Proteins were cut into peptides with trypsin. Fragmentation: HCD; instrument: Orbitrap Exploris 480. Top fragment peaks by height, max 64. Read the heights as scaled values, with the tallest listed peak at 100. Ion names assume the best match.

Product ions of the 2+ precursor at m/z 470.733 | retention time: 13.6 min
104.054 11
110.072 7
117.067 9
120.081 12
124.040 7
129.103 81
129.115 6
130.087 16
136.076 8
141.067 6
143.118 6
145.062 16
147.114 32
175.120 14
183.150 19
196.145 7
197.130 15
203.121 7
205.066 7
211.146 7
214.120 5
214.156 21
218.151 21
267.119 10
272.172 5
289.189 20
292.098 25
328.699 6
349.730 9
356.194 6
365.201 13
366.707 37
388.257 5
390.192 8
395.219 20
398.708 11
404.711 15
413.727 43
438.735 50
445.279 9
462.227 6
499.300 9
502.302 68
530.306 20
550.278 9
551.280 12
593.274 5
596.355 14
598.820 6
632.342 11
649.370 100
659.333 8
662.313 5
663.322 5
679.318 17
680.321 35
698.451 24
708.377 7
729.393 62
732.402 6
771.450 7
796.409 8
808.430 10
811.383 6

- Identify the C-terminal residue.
  It is lysine (K).

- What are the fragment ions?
  104.054	imm(M)
117.067	a2
120.081	imm(F)
129.103	y1-H2O
130.087	y1-NH3
145.062	b2
147.114	y1
214.120	internal GGV
218.151	y2
289.189	y3
292.098	b3
366.707	y8-CH4SO 2+
388.257	y4
390.192	y8-NH3 2+
398.708	y8 2+
438.735	precursor-CH4SO 2+
445.279	y5
462.227	precursor-NH3 2+
502.302	y6
632.342	y7-NH3
649.370	y7
796.409	y8

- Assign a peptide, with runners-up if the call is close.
  SGM(+15.99)FGGVAAK, 0.99

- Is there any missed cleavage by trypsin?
  No site was missed.

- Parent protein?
  L-glutamate gamma-semialdehyde dehydrogenase (C3Y92_01280, A0A4V0YQD7, Solidesulfovibrio carbinolicus), residues 94 to 103.